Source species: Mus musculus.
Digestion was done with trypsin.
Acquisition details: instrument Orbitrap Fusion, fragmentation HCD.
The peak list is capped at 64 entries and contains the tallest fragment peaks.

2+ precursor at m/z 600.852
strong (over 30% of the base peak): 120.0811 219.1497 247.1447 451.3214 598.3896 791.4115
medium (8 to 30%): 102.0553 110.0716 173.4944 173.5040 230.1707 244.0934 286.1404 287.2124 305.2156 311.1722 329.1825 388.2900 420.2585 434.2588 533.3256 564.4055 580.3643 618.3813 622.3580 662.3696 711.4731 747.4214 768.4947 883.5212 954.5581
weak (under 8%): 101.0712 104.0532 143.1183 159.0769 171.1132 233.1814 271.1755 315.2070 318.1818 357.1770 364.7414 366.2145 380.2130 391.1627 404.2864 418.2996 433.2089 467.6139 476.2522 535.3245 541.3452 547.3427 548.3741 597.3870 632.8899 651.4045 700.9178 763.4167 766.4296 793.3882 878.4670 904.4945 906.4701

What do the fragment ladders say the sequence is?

Charge 2+ and m/z 600.852 put the neutral mass of the precursor at 1199.689 Da.

y ions read from the C-terminal end; the starting point is water plus a proton (19.018):
y1 451.3214: +432.3036 = K(+304.21)
y2 598.3896: +147.0682 = F
y3 711.4731: +113.0835 = L/I
y4 768.4947: +57.0216 = G
y5 883.5212: +115.0265 = D
y6 954.5581: +71.0369 = A
How far from the last y ion to MH+? 246.14 = a mass that would fit F + V

Stepping through the b ions from the N-terminus, beginning from a proton (1.007):
b2 247.1447: +246.1374 = a mass that would fit F + V
b3 318.1818: +71.0371 = A
b4 433.2089: +115.0271 = D

Reading, N- to C-terminus: <246.1374>ADGLFK[TMTpro] (unresolved stretches are given as masses). L stands for leucine or isoleucine, which have the same mass.

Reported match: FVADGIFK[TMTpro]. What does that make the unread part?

FV weighs 246.137, for the gap of 246.1374.
The peptide's calculated mass is 1199.687 Da.

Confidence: confident
Fragment assignments: y1 (451.3214), y2 (598.3896), y3 (711.4731), y4 (768.4947), y5 (883.5212), y6 (954.5581), b2 (247.1447), b3 (318.1818), b4 (433.2089), a2 (219.1497), int VA-CO (143.1183), int VA (171.1132), int ADG (244.0934), int VAD (286.1404), int ADGI (357.1770), Imm-F (120.0811), cleaved tag (305.2156)